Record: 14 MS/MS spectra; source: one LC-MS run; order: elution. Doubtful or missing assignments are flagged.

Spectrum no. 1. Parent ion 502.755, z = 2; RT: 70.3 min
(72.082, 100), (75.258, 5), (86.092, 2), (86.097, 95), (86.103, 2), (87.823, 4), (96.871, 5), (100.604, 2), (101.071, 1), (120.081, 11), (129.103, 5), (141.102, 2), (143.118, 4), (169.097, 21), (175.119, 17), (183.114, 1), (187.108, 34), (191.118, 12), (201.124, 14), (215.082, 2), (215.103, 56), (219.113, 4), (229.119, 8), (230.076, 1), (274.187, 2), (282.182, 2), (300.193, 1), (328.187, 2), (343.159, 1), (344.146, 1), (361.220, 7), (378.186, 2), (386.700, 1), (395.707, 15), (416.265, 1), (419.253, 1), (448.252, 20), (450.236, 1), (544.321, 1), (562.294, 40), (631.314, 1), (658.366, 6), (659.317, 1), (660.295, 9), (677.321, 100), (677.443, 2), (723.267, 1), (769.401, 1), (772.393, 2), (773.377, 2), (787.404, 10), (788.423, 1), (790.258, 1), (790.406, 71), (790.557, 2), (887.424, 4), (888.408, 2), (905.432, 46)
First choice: VDLN(deam)NSSVR (confidence 99%)
Fragment annotation:
  72.08 imm. V
  86.10 imm. L/I
  175.12 y1
  187.11 a2
  201.12 internal-DL-CO
  215.10 b2
  229.12 internal-DL
  230.08 internal-N(deam)N
  274.19 y2
  300.19 a3
  328.19 b3
  343.16 internal-LN(deam)N
  344.15 internal-DLN(deam)
  361.22 y3
  386.70 y7-H2O^2+
  395.71 y7^2+
  448.25 y4
  562.29 y5
  659.32 y6-H2O
  660.30 y6-NH3
  677.32 y6
  772.39 y7-H2O
  773.38 y7-NH3
  790.41 y7
  887.42 y8-H2O
  888.41 y8-NH3
  905.43 y8

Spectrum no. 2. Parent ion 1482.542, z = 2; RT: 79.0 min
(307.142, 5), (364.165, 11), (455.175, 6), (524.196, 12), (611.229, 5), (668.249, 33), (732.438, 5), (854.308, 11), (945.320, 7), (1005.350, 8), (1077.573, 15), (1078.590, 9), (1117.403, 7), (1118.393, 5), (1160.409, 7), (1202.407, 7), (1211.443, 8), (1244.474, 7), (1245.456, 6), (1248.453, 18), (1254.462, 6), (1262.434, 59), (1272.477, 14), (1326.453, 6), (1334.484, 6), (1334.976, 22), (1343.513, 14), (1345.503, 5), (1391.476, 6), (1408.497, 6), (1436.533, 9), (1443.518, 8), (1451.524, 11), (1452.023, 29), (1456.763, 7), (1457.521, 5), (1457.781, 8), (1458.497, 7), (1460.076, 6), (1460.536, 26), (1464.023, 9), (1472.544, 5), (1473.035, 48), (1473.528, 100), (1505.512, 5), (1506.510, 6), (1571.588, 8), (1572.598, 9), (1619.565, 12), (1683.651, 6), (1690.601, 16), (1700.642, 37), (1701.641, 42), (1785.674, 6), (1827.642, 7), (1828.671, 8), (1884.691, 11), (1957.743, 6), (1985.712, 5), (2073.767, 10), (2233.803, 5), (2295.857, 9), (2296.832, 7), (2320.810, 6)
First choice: FFC(cam)STSC(cam)STGHANNEPC(cam)H(ox)GEGSC(cam)GC(cam)K (confidence 20%); alternatively FFC(cam)STSC(cam)STGHANNEP(ox)C(cam)HGEGSC(cam)GC(cam)K (confidence 10%)
Fragment annotation (best match):
  307.14 y2
  364.17 y3
  455.18 b3
  524.20 y4
  611.23 y5
  668.25 y6
  854.31 y8
  1117.40 b10-H2O
  1244.47 a11
  1254.46 b11-H2O
  1272.48 b11
  1343.51 b12
  1473.53 parent-H2O^2+
  1571.59 b14
  1572.60 b14 M+1
  1700.64 b15
  1701.64 b15 M+1
  1957.74 b17
  2296.83 b20

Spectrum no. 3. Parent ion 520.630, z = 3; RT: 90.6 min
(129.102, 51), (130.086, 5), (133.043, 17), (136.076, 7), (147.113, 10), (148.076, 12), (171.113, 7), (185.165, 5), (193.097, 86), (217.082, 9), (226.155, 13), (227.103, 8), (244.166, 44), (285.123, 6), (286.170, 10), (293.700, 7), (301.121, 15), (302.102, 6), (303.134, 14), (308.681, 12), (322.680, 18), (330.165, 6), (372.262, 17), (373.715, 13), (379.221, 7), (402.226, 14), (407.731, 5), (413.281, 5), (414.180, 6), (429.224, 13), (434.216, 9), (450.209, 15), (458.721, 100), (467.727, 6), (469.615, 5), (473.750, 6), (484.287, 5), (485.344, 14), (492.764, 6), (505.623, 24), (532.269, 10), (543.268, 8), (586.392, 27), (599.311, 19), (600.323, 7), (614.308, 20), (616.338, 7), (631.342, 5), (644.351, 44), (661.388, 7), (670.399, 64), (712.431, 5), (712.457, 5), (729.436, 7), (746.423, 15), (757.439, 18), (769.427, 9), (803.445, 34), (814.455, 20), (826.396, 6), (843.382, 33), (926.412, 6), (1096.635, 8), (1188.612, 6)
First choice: (cam)-YGRPLLGC(cam)TIKPK (confidence 70%)
Fragment annotation:
  129.10 y1-H2O
  130.09 y1-NH3
  133.04 imm. C(cam)
  136.08 imm. Y
  147.11 y1
  171.11 internal-LG
  193.10 a1
  226.16 y2-H2O
  244.17 y2
  293.70 y5^2+
  322.68 b5^2+
  372.26 y3
  373.72 y6^2+
  379.22 b6^2+
  402.23 y7^2+
  407.73 b7^2+
  434.22 b3
  485.34 y4
  586.39 y5
  644.35 b5
  661.39 y12-H2O^2+
  670.40 y12^2+
  729.44 a6
  746.42 y6
  757.44 b6
  803.45 y7
  814.46 b7
  1188.61 b10

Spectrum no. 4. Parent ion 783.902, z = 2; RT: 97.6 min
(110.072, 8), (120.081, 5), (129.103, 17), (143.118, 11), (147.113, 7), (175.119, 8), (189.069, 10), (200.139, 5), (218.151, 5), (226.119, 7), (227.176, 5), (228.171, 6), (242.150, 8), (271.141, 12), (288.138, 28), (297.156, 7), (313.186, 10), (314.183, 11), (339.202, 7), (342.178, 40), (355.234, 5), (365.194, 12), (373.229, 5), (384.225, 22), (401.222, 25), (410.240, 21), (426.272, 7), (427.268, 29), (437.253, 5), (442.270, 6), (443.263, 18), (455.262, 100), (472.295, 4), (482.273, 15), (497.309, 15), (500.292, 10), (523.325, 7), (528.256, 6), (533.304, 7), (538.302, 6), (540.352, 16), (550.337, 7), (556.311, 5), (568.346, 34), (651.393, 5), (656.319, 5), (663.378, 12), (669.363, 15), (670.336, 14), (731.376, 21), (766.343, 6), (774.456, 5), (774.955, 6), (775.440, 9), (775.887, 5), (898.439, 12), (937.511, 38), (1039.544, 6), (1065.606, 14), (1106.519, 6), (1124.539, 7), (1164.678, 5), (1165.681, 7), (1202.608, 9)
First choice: (cam)-GLHYQLEPEPQAK (confidence 40%); alternatively GLH(cam)YQLEPEPQAK (confidence 5%)
Fragment annotation (best match):
  110.07 imm. H
  129.10 y1-H2O
  147.11 y1
  200.14 a2
  218.15 y2
  365.19 b3
  443.26 y4
  528.26 b4
  656.32 b5
  669.36 y6
  670.34 y11^2+
  898.44 b7
  1039.54 y9
  1106.52 b9-H2O
  1124.54 b9
  1202.61 y10

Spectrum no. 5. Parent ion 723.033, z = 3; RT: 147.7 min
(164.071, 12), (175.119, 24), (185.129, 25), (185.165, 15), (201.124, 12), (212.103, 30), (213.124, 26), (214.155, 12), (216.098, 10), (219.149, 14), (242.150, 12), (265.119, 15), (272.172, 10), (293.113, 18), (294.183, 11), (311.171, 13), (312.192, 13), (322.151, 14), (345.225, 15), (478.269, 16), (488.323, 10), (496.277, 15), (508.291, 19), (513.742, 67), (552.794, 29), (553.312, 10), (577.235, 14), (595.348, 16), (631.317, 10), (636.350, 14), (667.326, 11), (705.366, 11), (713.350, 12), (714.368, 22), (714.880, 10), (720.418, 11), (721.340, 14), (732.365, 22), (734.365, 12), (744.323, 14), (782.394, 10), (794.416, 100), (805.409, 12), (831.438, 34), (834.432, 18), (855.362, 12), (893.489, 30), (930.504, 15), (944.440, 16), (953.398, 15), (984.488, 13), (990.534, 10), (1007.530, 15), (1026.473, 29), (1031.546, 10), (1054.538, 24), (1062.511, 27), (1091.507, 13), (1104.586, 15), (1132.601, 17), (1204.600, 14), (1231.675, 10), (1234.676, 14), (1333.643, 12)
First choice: VFKLNTDEN(deam)PNVASQYGIR as its M+1 isotope (confidence 55%); alternatively VFKLN(deam)TDENPNVASQYGIR as its M+1 isotope (confidence 35%)
Fragment annotation (best match):
  175.12 y1
  219.15 a2
  311.17 internal-PNV
  345.23 y3
  488.32 b4
  508.29 y4
  552.79 y10^2+
  636.35 y5
  705.37 y6-H2O
  713.35 b13-H2O^2+
  794.42 y7
  893.49 y8
  1007.53 y9
  1062.51 b9
  1104.59 y10

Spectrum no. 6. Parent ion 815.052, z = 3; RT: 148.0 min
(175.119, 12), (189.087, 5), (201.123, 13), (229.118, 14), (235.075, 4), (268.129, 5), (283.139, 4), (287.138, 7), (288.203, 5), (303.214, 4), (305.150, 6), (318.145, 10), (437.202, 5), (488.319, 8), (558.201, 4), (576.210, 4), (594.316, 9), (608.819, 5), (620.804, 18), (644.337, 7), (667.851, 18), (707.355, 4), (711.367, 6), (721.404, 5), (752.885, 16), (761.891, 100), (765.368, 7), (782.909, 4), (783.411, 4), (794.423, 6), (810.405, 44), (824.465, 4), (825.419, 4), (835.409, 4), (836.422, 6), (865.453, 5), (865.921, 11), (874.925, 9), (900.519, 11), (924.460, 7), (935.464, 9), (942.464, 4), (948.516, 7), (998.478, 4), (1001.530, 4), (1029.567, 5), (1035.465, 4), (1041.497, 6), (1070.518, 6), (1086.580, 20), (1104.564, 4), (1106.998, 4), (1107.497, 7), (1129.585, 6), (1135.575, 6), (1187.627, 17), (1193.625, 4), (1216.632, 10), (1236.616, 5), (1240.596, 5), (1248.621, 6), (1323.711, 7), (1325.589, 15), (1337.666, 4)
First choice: EVMSM(ox)VEPGQTTGELDAFAEKR as its M+2 isotope (confidence 95%); alternatively EVM(ox)SMVEPGQTTGELDAFAEKR as its M+2 isotope (confidence 5%)
Fragment annotation (best match):
  175.12 y1
  201.12 a2
  229.12 b2
  235.08 internal-SM(ox)
  283.14 internal-PGQ
  303.21 y2
  576.21 b5-H2O
  721.40 y6
  810.41 y15^2+
  836.42 y7
  865.92 y16-H2O^2+
  874.93 y16^2+
  924.46 y17^2+
  1041.50 y19^2+
  1135.58 y10
  1236.62 y11
  1337.67 y12

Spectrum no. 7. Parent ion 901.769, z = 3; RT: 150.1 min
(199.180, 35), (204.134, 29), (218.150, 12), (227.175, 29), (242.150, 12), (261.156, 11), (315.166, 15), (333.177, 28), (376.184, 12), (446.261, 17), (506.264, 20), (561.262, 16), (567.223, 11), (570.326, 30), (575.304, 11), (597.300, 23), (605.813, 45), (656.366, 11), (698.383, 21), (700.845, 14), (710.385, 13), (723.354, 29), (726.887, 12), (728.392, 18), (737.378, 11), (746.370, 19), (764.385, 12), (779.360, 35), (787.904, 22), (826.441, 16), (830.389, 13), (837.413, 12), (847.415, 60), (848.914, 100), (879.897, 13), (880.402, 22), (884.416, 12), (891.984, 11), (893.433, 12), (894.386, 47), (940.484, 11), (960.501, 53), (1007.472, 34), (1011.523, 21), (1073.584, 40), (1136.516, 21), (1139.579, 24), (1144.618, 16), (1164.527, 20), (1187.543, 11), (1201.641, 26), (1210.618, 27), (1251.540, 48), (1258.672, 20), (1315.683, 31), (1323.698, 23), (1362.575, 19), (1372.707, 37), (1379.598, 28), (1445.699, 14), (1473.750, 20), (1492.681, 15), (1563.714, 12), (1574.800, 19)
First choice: KAQEIQQNAQALQDELDGM(ox)EIEGK as its M+1 isotope (confidence 90%)
Fragment annotation:
  204.13 y2
  242.15 internal-IQ
  315.17 y3-H2O
  333.18 y3
  446.26 y4
  506.26 b9^2+
  570.33 b5
  575.30 y5
  597.30 b11-NH3^2+
  605.81 b11^2+
  698.38 b6
  779.36 y7
  826.44 b7
  830.39 y8-CH4SO
  894.39 y8
  940.48 b8
  1007.47 y9
  1011.52 b9
  1136.52 y10
  1139.58 b10
  1187.54 y11-CH4SO
  1210.62 b11
  1251.54 y11
  1323.70 b12
  1362.58 y12-NH3
  1379.60 y12
  1492.68 y13
  1563.71 y14

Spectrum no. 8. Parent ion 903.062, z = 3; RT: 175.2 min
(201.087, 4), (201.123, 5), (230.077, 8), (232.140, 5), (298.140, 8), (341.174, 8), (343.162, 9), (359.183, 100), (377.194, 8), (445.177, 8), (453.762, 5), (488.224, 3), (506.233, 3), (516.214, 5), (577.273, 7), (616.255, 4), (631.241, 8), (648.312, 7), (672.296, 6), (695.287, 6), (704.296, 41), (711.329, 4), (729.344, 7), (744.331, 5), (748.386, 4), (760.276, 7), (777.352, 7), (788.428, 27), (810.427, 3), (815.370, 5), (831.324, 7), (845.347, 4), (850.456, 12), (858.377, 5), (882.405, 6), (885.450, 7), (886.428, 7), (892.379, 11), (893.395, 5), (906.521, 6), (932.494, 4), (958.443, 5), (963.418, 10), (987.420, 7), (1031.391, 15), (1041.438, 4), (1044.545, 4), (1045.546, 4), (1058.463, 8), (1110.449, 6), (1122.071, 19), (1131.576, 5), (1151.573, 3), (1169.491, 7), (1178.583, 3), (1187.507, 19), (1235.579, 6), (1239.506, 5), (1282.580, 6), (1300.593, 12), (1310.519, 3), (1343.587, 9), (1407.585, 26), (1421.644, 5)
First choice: NDLGTDIEEAEIPAEM(ox)ADEAAEW(ox)R (confidence 75%)
Fragment annotation:
  201.09 internal-EA
  230.08 b2
  298.14 internal-PAE
  343.16 b3
  359.18 y2-H2O
  377.19 y2
  445.18 internal-PAEM(ox)
  488.22 y3-H2O
  506.23 y3
  516.21 internal-PAEM(ox)A
  577.27 y4
  616.26 b6
  631.24 internal-PAEM(ox)AD
  648.31 y5
  672.30 y12-CH4SO^2+
  695.29 y12-H2O^2+
  704.30 y12^2+
  711.33 b7-H2O
  729.34 b7
  777.35 y6
  858.38 b8
  892.38 y7
  963.42 y8
  987.42 b9
  1041.44 b10-NH3
  1058.46 b10
  1110.45 y9
  1169.49 b11-H2O
  1187.51 b11
  1239.51 y10
  1282.58 b12-H2O
  1300.59 b12
  1343.59 y12-CH4SO
  1407.59 y12

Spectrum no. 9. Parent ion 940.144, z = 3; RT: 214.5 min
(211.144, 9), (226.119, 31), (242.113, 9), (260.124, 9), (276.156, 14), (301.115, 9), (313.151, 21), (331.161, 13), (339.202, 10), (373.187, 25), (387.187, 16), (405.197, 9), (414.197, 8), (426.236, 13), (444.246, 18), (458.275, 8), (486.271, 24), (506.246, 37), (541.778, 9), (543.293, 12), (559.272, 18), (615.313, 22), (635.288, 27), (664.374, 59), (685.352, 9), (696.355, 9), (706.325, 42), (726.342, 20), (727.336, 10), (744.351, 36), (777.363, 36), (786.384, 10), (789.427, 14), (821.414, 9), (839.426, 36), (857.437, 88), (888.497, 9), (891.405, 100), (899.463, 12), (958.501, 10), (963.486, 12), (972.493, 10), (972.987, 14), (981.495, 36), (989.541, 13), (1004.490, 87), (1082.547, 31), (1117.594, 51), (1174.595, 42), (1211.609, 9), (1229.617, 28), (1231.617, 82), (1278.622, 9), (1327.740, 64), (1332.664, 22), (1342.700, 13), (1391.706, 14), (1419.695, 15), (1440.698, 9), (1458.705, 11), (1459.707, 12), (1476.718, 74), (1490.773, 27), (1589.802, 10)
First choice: TASALN(deam)GQLPQFIGSTGGLLNAAETEEK (confidence 98%)
Fragment annotation:
  211.14 internal-LP
  226.12 internal-PQ
  242.11 b3-H2O
  260.12 b3
  276.16 y2
  301.12 internal-N(deam)GQ
  313.15 b4-H2O
  331.16 b4
  339.20 internal-QLP
  373.19 internal-PQF
  387.19 y3-H2O
  405.20 y3
  414.20 internal-LN(deam)GQ
  426.24 b5-H2O
  444.25 b5
  486.27 internal-LPQF
  506.25 y4
  543.29 internal-PQFIG
  559.27 b6
  635.29 y5
  706.33 y6
  726.34 b8-H2O
  744.35 b8
  777.36 y7
  839.43 b9-H2O
  857.44 b9
  891.41 y8
  972.49 y19-H2O^2+
  972.99 y19-NH3^2+
  981.50 y19^2+
  1004.49 y9
  1082.55 b11
  1174.60 y11
  1211.61 b12-H2O
  1229.62 b12
  1231.62 y12
  1332.66 y13
  1342.70 b13
  1419.70 y14
  1458.71 y15-H2O
  1459.71 y15-H2O M+1
  1476.72 y15
  1589.80 y16

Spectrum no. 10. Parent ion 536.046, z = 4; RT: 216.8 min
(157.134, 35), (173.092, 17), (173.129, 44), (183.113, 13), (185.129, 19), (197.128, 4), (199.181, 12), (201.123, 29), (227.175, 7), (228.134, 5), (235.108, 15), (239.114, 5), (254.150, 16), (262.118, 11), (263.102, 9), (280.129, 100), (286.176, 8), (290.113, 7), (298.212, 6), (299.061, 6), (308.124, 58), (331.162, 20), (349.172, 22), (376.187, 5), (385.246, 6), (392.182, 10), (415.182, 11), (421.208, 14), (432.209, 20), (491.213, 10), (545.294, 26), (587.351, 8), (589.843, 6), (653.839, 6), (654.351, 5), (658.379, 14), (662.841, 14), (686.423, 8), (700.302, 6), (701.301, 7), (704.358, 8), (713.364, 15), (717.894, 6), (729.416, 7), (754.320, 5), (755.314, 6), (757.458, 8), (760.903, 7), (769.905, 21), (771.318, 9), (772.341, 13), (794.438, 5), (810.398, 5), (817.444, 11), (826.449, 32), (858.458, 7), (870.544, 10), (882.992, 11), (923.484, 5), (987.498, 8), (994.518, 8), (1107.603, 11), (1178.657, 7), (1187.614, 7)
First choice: VTALLITHSIEE(cam)ALLMSDK (confidence 15%); alternatively VTALLITHSIEEALLM(cam)SDK (confidence 10%); alternatively VTALLITH(cam)SIEEALLMSDK (confidence 10%)
Fragment annotation (best match):
  173.13 a2
  183.11 b2-H2O
  201.12 b2
  254.15 b3-H2O
  331.16 y3-H2O
  349.17 y3
  385.25 b4
  589.84 b11^2+

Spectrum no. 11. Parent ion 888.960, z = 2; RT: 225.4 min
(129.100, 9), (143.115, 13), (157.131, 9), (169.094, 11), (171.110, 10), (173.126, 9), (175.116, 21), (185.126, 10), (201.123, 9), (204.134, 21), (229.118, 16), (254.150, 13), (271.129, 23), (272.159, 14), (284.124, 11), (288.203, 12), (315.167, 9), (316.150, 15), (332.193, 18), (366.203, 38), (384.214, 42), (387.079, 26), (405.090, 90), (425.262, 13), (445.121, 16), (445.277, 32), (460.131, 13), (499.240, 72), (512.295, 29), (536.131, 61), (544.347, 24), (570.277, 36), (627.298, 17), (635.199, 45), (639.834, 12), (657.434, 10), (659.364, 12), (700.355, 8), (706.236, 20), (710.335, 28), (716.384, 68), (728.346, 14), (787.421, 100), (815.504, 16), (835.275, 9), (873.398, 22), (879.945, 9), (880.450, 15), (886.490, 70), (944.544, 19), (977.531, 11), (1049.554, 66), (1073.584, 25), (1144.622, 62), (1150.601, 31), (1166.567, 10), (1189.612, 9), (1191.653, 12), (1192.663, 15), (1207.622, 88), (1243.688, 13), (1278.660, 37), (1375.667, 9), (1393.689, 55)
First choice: none found

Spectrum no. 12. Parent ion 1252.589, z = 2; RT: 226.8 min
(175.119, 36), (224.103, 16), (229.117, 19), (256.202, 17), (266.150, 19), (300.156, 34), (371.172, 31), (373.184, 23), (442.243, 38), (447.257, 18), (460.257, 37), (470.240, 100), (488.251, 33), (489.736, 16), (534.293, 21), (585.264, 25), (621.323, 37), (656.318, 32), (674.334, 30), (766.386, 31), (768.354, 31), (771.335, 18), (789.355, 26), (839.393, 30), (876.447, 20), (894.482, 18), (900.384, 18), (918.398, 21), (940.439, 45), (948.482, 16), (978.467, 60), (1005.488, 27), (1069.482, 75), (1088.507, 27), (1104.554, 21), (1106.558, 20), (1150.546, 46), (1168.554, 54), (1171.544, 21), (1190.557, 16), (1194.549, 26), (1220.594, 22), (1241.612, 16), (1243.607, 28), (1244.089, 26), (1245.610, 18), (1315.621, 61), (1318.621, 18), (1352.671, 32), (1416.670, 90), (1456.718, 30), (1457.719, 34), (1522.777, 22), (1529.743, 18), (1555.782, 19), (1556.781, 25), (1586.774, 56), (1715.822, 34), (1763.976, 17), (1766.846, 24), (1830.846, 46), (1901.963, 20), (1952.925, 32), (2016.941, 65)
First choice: FGPSVWDEGLTFVETAM(ox)SSGGSVK (confidence 99%)
Fragment annotation:
  229.12 internal-VE
  300.16 internal-EGL
  371.17 b4-H2O
  373.18 internal-SVW
  447.26 y5
  460.26 a5
  470.24 b5-H2O
  488.25 b5
  534.29 y6
  585.26 internal-PSVWD
  621.32 y7
  656.32 b6-H2O
  674.33 b6
  768.35 y8
  771.34 b7-H2O
  789.36 b7
  839.39 y9
  876.45 y10-CH4SO
  900.38 b8-H2O
  918.40 b8
  940.44 y10
  1005.49 y11-CH4SO
  1069.48 y11
  1088.51 b10
  1104.55 y12-CH4SO
  1150.55 y22^2+
  1168.55 y12
  1171.54 b11-H2O
  1220.59 parent-CH4SO^2+
  1244.09 parent-NH3^2+
  1315.62 y13
  1318.62 b12-H2O
  1352.67 y14-CH4SO
  1416.67 y14
  1522.78 y16-CH4SO
  1529.74 y15
  1586.77 y16
  1715.82 y17
  1766.85 y18-CH4SO
  1830.85 y18
  1952.93 y19-CH4SO
  2016.94 y19

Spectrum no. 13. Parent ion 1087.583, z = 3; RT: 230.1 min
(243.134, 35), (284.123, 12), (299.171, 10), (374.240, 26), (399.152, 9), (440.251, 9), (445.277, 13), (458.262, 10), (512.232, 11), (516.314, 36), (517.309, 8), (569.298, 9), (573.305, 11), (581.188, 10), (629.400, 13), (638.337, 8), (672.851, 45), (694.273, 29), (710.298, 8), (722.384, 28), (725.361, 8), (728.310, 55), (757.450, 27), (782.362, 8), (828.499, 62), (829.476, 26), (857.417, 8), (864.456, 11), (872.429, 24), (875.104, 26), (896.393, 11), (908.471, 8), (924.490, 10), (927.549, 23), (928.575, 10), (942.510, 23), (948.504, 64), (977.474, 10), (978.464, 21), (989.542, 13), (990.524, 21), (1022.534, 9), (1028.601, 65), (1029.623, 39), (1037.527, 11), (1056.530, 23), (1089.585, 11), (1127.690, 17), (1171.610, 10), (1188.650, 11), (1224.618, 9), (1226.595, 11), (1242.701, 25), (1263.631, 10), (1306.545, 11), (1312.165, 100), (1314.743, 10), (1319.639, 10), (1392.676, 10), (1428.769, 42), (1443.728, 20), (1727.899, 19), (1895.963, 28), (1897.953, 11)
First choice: IEITN(deam)GSLLFVENGQTIDADVTVAQIAAGAVK as its M+2 isotope (confidence 90%)
Fragment annotation:
  243.13 b2
  299.17 internal-VAQ
  374.24 y4
  445.28 y5
  516.31 y6
  629.40 y7
  757.45 y8
  828.50 y9
  924.49 b9-H2O
  927.55 y10
  942.51 b9
  1028.60 y11
  1089.59 b10
  1127.69 y12
  1171.61 b11-NH3
  1188.65 b11
  1242.70 y13
  1428.77 y15
  1443.73 y29-NH3^2+

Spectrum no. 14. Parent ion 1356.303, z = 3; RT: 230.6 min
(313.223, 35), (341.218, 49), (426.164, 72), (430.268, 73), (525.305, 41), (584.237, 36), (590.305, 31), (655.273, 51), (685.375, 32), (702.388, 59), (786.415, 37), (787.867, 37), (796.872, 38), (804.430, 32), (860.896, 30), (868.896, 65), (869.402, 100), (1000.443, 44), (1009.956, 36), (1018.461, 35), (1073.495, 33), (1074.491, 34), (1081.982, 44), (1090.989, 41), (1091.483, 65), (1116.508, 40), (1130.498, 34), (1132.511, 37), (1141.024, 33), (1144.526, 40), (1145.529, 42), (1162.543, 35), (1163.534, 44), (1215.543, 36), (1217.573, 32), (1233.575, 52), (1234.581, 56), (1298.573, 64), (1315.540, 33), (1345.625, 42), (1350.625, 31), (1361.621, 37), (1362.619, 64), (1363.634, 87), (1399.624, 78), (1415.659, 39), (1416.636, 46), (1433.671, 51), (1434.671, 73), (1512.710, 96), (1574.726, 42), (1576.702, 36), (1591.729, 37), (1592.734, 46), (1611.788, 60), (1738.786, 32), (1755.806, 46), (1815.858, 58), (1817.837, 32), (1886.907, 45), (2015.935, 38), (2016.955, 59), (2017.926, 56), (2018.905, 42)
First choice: ITAGTVDQSDQSFLDDDQIEAGFVLTCVAYPTSDCTIK (confidence 50%)
Fragment annotation:
  525.31 b6-H2O
  1116.51 b11
  1350.63 b13
  2017.93 y19

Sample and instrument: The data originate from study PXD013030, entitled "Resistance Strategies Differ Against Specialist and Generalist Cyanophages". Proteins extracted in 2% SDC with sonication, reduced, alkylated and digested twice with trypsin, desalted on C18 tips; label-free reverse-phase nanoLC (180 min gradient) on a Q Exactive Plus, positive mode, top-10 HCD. The proteins had been digested by trypsin. Fragmented using HCD.